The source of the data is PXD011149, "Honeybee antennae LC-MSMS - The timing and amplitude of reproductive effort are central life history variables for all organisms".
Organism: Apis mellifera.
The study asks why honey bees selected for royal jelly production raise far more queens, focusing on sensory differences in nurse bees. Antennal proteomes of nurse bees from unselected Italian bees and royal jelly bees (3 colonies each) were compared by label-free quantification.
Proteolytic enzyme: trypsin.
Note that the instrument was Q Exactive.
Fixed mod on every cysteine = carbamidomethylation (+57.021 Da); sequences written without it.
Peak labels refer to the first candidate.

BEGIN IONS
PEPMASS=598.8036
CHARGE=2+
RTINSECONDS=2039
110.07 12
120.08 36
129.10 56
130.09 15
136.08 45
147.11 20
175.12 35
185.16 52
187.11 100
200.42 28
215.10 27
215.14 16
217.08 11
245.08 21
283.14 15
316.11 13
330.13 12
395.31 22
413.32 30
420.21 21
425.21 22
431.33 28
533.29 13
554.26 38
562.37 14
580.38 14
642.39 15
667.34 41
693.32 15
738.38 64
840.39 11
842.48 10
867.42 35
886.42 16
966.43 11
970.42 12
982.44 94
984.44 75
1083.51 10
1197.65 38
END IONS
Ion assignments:
147.11  y1 +K
420.21  y4 +GSE
533.29  y5 +I
693.32  y6 +C
840.39  y7 +F
984.44  y9 +GS
1083.51  y10 +V
129.10  y1-H2O
130.09  y1-NH3
966.43  y9-H2O
185.16  a2
120.08  Imm-F
Rank 1: IVGSFCIGSEK [0.99]
Chemical formula: C52H85N13O17S; Calculated monoisotopic mass: 1195.5907 Da; Precursor mass error: +1.6 ppm; Explained intensity: 29%; Bonds covered: 7 of 10; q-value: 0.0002; Organism: Apis mellifera; Neutral mass: 1195.593 Da; Order taken from the database: G3-S4, G8-E10
Probable second peptide in the scan: DVDEAIESYR, charge 2, m/z 598.78; its peaks: y1 175.12, b2 215.10, b3 330.13, y3 425.21, y4 554.26, y5 667.34, y6 738.38, y7 867.42, y8 982.44